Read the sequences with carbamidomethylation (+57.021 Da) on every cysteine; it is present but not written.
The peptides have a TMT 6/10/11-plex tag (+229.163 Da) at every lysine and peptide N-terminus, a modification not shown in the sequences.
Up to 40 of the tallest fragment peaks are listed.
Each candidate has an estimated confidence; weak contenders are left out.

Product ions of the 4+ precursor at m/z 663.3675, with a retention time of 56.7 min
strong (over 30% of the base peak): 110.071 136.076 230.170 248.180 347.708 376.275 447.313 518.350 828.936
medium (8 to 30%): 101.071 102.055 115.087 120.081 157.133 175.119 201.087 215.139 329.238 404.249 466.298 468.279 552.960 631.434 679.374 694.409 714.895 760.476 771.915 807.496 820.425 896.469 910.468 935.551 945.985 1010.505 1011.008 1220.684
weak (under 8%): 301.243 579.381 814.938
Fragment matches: y3 518.350 | y2 447.313 | Imm-H 110.071 | whole tag 230.170 | Imm-Y 136.076 | y1 376.275 | b4++ 347.708 | b13++ 828.936 | b4 694.409 | Imm-E 102.055 | y4 631.434 | b2 466.298 | b1 329.238 | b6++ 468.279 | b10++ 679.374 | b14++ 910.468 | b13+++ 552.960 | b9 1220.684 | b12++ 771.915 | y5 760.476 | b16++ M+1 1011.008 | b6 935.551 | b15++ 945.985 | Imm-Q 101.071 | b5++ 404.249 | b5 807.496 | b16++ 1010.505 | b13-NH3++ 820.425 | b11++ 714.895 | int AE 201.087 | a1 301.243 | b3 579.381
Hits:
1. VHLDIQVGEHANNYAEIAAK (99%)
Mods: only the fixed ones; Monoisotopic mass: 2649.4280 Da; Intensity explained: 87%; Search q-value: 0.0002; From protein: Transmembrane p24 trafficking protein 9 (TMED9, I3J986); Position in protein: 141-160; Organism: Oreochromis niloticus; Residues the ladder does not order: V7-E9

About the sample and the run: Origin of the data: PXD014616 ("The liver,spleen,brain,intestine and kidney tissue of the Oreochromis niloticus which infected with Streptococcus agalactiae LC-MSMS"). organism=Oreochromis niloticus niloticus. Sample conditions: fraction: 10. Protease for the digest: trypsin. Data were collected with HCD fragmentation on Q Exactive.